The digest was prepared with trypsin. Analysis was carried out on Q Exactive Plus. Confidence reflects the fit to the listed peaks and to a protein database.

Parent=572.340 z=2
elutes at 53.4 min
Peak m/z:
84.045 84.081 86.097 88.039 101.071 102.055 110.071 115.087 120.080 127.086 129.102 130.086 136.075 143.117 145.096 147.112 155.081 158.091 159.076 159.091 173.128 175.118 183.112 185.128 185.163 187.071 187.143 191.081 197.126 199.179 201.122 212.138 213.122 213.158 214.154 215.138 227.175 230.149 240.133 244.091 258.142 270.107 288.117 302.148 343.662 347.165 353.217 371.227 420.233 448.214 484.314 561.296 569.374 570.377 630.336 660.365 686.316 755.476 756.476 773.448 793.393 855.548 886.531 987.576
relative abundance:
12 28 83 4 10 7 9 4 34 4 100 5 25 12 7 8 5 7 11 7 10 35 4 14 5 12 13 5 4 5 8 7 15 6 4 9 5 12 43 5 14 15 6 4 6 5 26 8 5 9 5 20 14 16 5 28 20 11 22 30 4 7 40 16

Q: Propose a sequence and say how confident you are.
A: (+57.02)-VTLLVITGDR
Chance of being right: 0.85

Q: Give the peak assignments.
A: 175.118 [y1]; 347.165 [y3]; 448.214 [y4]; 561.296 [y5]; 660.365 [y6]; 773.448 [y7]; 886.531 [y8]; 987.576 [y9]; 258.142 [b2]; 371.227 [b3]; 484.314 [b4]; 158.091 [y1-NH3]; 240.133 [b2-H2O]; 353.217 [b3-H2O]; 129.102 [a1]; 230.149 [a2]; 159.076 [int. TG]; 185.163 [int. LV-CO]; 187.143 [int. TL-CO]; 197.126 [int. TL-H2O]; 199.179 [int. LL-CO]; 213.158 [int. LV]; 215.138 [int. TL]; 227.175 [int. LL]; 86.097 [L/I immonium]; 88.039 [D immonium]

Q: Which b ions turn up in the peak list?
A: b2, b3 and b4.

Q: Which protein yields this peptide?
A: ATP synthase gamma chain, chloroplastic (ATPC, Q41075), residues 133 to 142.